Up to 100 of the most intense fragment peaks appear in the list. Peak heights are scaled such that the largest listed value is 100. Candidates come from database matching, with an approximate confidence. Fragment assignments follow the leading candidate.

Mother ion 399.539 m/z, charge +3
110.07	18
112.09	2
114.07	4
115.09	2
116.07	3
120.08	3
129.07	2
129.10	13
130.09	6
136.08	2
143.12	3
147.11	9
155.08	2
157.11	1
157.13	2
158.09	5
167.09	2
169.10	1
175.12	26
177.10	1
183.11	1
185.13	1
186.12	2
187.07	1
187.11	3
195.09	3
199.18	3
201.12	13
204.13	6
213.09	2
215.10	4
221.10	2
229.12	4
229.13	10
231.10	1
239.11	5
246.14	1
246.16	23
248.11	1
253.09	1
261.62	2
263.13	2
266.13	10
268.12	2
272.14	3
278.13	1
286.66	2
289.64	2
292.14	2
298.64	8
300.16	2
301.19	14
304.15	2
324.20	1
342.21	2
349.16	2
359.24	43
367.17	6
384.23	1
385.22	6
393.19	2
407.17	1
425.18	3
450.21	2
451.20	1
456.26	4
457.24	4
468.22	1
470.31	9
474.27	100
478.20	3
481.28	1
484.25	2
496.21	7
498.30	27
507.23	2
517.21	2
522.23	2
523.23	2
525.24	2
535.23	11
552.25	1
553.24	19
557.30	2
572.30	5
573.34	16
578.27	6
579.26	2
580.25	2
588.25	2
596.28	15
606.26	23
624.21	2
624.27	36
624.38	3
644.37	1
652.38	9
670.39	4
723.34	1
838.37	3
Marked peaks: 175.12: y1+, 246.16: y2+, 359.24: y3+, 474.27: y4+, 573.34: y5+, 644.37: y6+, 129.07: b2+, 266.13: b3+, 367.17: b4+, 496.21: b5+, 553.24: b6+, 624.27: b7+, 723.34: b8+, 838.37: b9+, 157.11: y1-H2O+, 158.09: y1-NH3+, 229.13: y2-NH3+, 342.21: y3-NH3+, 456.26: y4-H2O+, 457.24: y4-NH3+, 248.11: b3-H2O+, 349.16: b4-H2O+, 478.20: b5-H2O+, 535.23: b6-H2O+, 268.12: b6-H2O++, 606.26: b7-H2O+, 468.22: a5+, 525.24: a6+, 596.28: a7+, 157.13: LA-CO internal, 167.09: GH-CO internal, 185.13: LA internal, 187.07: EG internal, 187.11: VD-CO internal, 195.09: GH internal, 201.12: DL-CO internal, 213.09: TE-H2O internal, 215.10: VD internal, 221.10: HT-H2O internal, 229.12: DL internal, 231.10: TE internal, 239.11: HT internal, 300.16: DLA internal, 425.18: GHTE internal, 110.07: imm H, 112.09: imm R-NH3
Proposed peptides:
* AGHTEGAVDLAR 0.99
Chemical formula: C49H81N17O18 | Calculated monoisotopic mass: 1195.5945 Da | Explained intensity: 69% | Bond coverage: 10 of 11 | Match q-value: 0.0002 | Measured neutral mass: 1195.595 Da | Residues the ladder does not order: A1-G2
Another precursor seems to contribute: RDILPGK, charge 2, m/z 399.75; its peaks: 147.11: y1+, 204.13: y2+, 272.14: b2+, 301.19: y3+, 385.22: b3+, 498.30: b4+, 652.38: b6+

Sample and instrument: Enzyme: trypsin. Acquisition details: instrument Orbitrap Exploris 480, fragmentation HCD.